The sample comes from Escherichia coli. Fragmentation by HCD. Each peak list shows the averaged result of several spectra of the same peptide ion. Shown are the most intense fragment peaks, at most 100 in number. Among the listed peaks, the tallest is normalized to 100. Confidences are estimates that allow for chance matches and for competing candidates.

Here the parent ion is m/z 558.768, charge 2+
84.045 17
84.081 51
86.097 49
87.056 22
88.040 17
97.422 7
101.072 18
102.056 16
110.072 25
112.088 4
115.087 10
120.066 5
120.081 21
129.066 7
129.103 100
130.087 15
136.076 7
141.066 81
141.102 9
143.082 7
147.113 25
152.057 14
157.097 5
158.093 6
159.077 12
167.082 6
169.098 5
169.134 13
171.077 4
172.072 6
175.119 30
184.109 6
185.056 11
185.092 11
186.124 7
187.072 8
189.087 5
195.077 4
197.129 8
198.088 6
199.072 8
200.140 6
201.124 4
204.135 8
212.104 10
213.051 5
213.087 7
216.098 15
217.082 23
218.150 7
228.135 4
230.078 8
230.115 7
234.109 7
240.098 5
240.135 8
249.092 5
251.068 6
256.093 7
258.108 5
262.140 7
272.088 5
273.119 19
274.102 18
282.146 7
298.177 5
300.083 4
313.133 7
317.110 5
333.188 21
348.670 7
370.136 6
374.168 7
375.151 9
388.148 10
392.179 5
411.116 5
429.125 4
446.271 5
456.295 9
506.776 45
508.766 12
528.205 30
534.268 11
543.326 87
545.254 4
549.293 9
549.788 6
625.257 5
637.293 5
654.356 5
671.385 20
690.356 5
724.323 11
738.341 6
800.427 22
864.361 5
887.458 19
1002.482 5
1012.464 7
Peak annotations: 84.045 [Imm-E-H2O], 86.097 [Imm-L/I], 87.056 [a1+], 101.072 [Imm-Q], 102.056 [Imm-E], 112.088 [Imm-R-NH3], 158.093 [y1-NH3+], 175.119 [y1+], 213.051 [b2-NH3+], 230.078 [b2+], 300.083 [b3-NH3+], 317.110 [b3+], 333.188 [y3+], 429.125 [b4-NH3+], 446.271 [y4+], 543.326 [y5+], 654.356 [y6-NH3+], 671.385 [y6+], 800.427 [y7+], 887.458 [y8+], 1002.482 [y9+]
Sequence: NN[+0.9840]SEQPIGTR
Probability correct: 90%
Close rivals: N[+0.9840]NSEQPIGTR (5%)
These differ only in where the modification sits.
Mods: deamidation on N2 | Molecular formula: C44H73N15O19 | Explained intensity: 28% | Bond coverage: 8 of 9 | Source protein: Large ribosomal subunit protein uL14 (rplN, P0ADY3) | Residues: 89-98 | Order not shown by the fragments: G8-T9